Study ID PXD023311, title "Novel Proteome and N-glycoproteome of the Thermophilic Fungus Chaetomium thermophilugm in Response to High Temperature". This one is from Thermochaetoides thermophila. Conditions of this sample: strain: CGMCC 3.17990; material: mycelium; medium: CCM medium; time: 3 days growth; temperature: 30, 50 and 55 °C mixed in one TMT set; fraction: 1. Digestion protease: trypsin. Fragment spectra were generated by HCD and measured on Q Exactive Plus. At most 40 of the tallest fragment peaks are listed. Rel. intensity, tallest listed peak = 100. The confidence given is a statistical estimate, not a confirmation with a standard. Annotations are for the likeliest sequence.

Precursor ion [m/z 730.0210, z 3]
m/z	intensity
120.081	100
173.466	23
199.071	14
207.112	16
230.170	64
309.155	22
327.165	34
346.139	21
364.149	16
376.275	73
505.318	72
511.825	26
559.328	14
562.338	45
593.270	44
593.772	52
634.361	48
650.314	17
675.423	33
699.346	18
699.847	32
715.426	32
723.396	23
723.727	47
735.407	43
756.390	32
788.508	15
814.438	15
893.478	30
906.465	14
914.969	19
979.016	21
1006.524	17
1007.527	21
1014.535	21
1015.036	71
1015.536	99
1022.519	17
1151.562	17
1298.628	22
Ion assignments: imm F = 120.081; b2-H2O = 199.071; intact tag = 230.170; int PTQ-H2O = 309.155; int PTQ = 327.165; b3-H2O = 346.139; b3 = 364.149; y1 = 376.275; y2 = 505.318; y3 = 634.361; y4 = 735.407; y6 = 893.478; y7 = 1022.519; y8 = 1151.562; y9 = 1298.628
Candidates: {"(+42.01)-SSFSPTQIFEEGTTEEK(+229.16)": "almost certain, 99%"}
PTMs: acetylation on the N-terminus and a TMT 6/10/11-plex tag on K17; Formula: C93[13C]4H147N20[15N]O36; Theoretical neutral mass: 2187.0422 Da; Mass error: -0.5 ppm; Intensity explained: 44%; Protein match: T-complex protein 1 subunit beta (CTHT_0000220, G0RXS5); Position in protein: 2-18; Species: Chaetomium thermophilum; Observed mass: 2187.041 Da; Residues the ladder does not order: S1-F3, S4-I8, G12-T13